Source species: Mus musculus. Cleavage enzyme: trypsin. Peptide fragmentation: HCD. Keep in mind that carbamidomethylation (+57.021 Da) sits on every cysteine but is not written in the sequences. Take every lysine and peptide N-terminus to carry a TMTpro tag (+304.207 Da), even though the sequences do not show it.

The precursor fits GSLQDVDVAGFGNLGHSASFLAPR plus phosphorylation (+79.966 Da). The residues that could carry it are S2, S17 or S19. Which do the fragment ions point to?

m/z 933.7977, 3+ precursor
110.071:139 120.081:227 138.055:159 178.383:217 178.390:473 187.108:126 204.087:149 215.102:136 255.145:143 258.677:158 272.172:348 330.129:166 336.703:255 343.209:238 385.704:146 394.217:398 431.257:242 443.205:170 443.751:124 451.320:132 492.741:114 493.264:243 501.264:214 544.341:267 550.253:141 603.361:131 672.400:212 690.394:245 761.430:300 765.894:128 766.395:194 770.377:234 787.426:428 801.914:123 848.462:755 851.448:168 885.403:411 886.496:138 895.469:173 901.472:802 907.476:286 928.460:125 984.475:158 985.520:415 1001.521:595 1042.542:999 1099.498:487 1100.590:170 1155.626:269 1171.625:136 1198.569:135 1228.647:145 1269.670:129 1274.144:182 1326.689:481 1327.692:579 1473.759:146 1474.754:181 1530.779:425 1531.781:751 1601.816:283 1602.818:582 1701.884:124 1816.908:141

The modification resides on S2; written in full, GS[+79.9663]LQDVDVAGFGNLGHSASFLAPR. S2, not S17, is consistent with y8 at 848.462, y10 at 1042.542 and b7 at 1099.498. The assignment to S2 agrees with y8 at 848.462, y10 at 1042.542 and b7 at 1099.498, while the assignment to S19 does not.

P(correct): 99%
Matched peaks: 1042.542 y10, 848.462 y8, 1531.781 y15 isotope, 1001.521 b7-H3PO4, 1327.692 y13 isotope, 1099.498 b7, 1326.689 y13, 787.426 b5-H3PO4, 1530.779 y15, 985.520 y9, 885.403 b5, 272.172 y2, 761.430 y7, 1601.816 y16, 1155.626 y11, 544.341 b3-H3PO4, 690.394 y6, 493.264 y9++, 431.257 b2-H3PO4, 343.209 y3, 770.377 b4, 120.081 imm F, 672.400 b4-H3PO4, 766.395 y15++ isotope, 1474.754 y14 isotope, 1100.590 b8-H3PO4, 330.129 int DVD, 984.475 b6, 1473.759 y14, 1228.647 b10-H3PO4, 255.145 y2-NH3, 110.071 imm H, 886.496 b6-H3PO4, 215.102 int DV, 1171.625 b9-H3PO4, 1198.569 b8, 603.361 y5, 1269.670 y12, 765.894 y15++, 187.108 int DV-CO